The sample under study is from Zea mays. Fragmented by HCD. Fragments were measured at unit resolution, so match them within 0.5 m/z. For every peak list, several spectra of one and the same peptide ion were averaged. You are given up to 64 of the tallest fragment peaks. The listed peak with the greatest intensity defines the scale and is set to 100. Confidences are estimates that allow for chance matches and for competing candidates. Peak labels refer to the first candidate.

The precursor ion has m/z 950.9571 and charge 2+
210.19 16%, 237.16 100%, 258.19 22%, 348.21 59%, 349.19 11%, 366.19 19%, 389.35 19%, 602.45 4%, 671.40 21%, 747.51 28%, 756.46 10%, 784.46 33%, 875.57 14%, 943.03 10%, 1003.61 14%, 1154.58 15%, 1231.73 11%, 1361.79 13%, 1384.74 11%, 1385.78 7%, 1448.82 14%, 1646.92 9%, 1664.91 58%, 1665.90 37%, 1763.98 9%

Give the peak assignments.
389.35,y3
747.51,y6
875.57,y7
1003.61,y8
1361.79,y11
1448.82,y12
1664.91,y14
1763.98,y15
237.16,b2
366.19,b3
671.40,b6
784.46,b7
1154.58,b10
1384.74,b12
258.19,y2-H2O
1646.92,y14-H2O
348.21,b3-H2O
756.46,a7
1385.78,b12 13C
1665.90,y14 13C

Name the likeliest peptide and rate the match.
HVESSMLNQQTEQLEK
Reliability: 99%
Next best: n/a

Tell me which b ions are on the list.
b2, b3, b6, b7, b10 and b12.

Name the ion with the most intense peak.
The peak at m/z 237.16 comes from b2, that is, the first 2 residues (HV), charge 1+.

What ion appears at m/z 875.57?
The ion y7 gives the peak at m/z 875.57; it corresponds to the last 7 residues (QTEQLEK), charge 1+.

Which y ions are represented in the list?
y3, y6, y7, y8, y11, y12, y14 and y15.